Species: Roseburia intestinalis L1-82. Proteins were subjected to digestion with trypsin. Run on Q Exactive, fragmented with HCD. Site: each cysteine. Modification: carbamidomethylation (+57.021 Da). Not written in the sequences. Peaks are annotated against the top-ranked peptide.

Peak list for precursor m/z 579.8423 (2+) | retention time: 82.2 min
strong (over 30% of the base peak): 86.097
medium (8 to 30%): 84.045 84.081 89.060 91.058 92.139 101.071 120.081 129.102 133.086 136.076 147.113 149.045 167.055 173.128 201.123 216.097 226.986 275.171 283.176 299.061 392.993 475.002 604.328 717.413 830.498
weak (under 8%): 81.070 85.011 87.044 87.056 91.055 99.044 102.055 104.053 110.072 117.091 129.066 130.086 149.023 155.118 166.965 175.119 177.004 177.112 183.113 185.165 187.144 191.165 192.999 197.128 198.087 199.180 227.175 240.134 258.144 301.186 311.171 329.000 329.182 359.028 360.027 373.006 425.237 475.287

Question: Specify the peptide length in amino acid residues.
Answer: Peptide length = 11 residues.

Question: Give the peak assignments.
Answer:
147.113 y1 +K
275.171 y2 +Q
475.287 y4 +SI
604.328 y5 +E
717.413 y6 +I
830.498 y7 +L
129.066 b2 +AG
216.097 b3 +S
329.182 b4 +I
129.102 y1-H2O
130.086 y1-NH3
258.144 y2-NH3
198.087 b3-H2O
311.171 b4-H2O
101.071 a2
301.186 a4
84.045 immonium E-H2O
84.081 immonium K-NH3
86.097 immonium L/I
102.055 immonium E

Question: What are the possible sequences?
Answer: AGSILIESIQK
Reliability: 0.99

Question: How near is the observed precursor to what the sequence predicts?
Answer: We calculate m/z 579.8401, so the error is +3.8 ppm.

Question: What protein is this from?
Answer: Glucokinase (ROSINTL182_06685, C7G9V5), residues 286 to 296; it is shared, with other genes numbering 1.

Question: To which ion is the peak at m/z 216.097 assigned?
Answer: Assignment for m/z 216.097: b3, i.e. the first 3 residues (AGS), charge 1+.

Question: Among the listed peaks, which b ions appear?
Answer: b2, b3 and b4.